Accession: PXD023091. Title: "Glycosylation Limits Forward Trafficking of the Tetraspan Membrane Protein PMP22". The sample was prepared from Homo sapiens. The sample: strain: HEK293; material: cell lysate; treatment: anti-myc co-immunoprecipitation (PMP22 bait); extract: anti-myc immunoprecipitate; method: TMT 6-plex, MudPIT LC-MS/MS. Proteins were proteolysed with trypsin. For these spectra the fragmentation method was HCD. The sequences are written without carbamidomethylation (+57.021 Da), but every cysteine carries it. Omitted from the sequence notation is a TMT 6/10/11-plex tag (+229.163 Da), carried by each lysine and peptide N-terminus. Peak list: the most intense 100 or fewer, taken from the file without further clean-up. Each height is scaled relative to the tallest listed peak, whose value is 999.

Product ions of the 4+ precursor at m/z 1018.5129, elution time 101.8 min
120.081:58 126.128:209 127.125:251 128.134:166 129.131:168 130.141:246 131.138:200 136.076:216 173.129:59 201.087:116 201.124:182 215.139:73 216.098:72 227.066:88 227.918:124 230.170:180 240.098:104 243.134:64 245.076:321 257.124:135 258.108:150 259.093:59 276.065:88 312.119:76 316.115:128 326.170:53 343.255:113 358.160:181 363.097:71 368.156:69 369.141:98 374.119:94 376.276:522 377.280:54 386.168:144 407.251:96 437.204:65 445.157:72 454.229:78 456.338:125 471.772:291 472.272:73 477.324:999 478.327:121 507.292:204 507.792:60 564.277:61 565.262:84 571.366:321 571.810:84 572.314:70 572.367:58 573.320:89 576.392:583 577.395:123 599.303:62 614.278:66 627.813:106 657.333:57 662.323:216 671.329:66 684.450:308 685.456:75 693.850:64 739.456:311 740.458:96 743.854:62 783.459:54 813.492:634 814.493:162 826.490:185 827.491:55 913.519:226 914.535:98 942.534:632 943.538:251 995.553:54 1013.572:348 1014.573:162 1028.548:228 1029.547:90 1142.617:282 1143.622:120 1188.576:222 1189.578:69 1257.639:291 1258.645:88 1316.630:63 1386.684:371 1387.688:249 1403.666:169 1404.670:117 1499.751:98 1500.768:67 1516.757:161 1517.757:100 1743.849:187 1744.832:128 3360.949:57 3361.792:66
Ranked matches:
1) IIDLEEAEDEIEDIQQEITVLSQCDSSYVTK	0.99
Modified residues: only the fixed ones | Molecular formula: C169[13C]8H286N38[15N]2O66S | Intensity explained: 83% | Cleavages seen: 22 of 30 | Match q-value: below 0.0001 | Protein match: Serine/threonine-protein kinase 26 (STK26, Q9P289) | Organism: Homo sapiens | Observed mass: 4070.022 Da
Peaks accounted for:
126.128  reporter
127.125  reporter
128.134  reporter
129.131  reporter
130.141  reporter
131.138  reporter
136.076  imm Y
173.129  internal TV-CO
201.087  internal EA
201.124  internal TV
215.139  internal IT
216.098  internal SQ
227.066  internal ED-H2O
230.170  tag ion
240.098  internal QE-H2O
243.134  internal LE
245.076  internal ED
257.124  internal QQ
258.108  internal QE
259.093  internal EE
276.065  internal CD
316.115  internal AED
343.255  b1
358.160  internal DLE
363.097  internal CDS
368.156  internal QQE-H2O
374.119  internal EDE
376.276  y1
377.280  y1 M+1
386.168  internal QQE
437.204  internal SSYV
445.157  internal EAED
456.338  b2
477.324  y2
478.327  y2 M+1
571.366  b3
572.367  b3 M+1
576.392  y3
577.395  y3 M+1
684.450  b4
685.456  b4 M+1
739.456  y4
740.458  y4 M+1
813.492  b5
814.493  b5 M+1
826.490  y5
827.491  y5 M+1
913.519  y6
914.535  a6
942.534  b6
943.538  b6 M+1
995.553  b7-H2O
1013.572  b7
1014.573  b7 M+1
1028.548  y7
1029.547  y7 M+1
1142.617  b8
1143.622  b8 M+1
1188.576  y8
1189.578  y8 M+1
1257.639  b9
1258.645  b9 M+1
1316.630  y9
1386.684  b10
1387.688  b10 M+1
1403.666  y10
1404.670  y10 M+1
1516.757  y11
1517.757  y11 M+1
1743.849  b13